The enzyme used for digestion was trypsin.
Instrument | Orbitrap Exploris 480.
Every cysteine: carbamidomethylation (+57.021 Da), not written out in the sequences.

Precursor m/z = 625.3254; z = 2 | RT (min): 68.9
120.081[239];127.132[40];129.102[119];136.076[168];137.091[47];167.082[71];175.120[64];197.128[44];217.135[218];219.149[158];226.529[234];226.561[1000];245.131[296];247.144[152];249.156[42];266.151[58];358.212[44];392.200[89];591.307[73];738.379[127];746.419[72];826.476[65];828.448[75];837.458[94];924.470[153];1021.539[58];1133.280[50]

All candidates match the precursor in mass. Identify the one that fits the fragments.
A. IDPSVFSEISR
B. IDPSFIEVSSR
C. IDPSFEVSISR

Option A. b and y ion matches: 6 for A, 4 for B and 4 for C.

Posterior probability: 99%
Peak labels:
imm F: 120.081
y1: 175.120
y3-NH3: 358.212
y5: 591.307
y6: 738.379
y7: 837.458
y8: 924.470
y9: 1021.539